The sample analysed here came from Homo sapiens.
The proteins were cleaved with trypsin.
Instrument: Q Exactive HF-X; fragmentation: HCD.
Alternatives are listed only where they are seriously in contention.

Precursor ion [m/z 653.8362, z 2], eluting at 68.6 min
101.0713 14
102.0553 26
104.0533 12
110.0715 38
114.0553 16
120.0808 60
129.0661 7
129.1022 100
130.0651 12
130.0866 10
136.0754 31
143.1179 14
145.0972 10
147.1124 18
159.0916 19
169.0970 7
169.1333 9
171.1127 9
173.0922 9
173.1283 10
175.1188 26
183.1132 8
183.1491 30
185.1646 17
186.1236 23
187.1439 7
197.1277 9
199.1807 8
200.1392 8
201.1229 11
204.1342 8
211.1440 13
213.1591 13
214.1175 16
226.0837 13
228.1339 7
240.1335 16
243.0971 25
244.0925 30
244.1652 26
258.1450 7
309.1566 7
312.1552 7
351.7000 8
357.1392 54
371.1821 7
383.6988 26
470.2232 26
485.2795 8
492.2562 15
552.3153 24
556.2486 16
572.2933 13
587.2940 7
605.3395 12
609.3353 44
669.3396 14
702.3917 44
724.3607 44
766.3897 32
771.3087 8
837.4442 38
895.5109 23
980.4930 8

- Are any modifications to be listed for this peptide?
  Yep: acetylation on the N-terminus.

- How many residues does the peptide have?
  The peptide is 12 residues long.

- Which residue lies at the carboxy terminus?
  Lysine, i.e. K.

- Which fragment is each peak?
  147.1124 y1 +K; 244.1652 y2 +P; 552.3153 y5 +PPN; 609.3353 y6 +G; 724.3607 y7 +D; 837.4442 y8 +L; 114.0553 b1 +(+42.01)-A; 243.0971 b2 +E; 357.1392 b3 +N; 470.2232 b4 +L; 129.1022 y1-H2O; 130.0866 y1-NH3; 309.1566 internal PPN; 102.0553 immonium E

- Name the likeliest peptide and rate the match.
  (+42.01)-AENLLDGPPNPK
Estimated confidence: 99%

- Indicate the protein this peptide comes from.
  CREB-binding protein (CREBBP, Q92793), residues 2 to 13.

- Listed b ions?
  b1, b2, b3 and b4.

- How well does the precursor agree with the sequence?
  The error is +1.0 ppm, given a calculated m/z of 653.8355.

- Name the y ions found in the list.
  y1, y2, y5, y6, y7 and y8.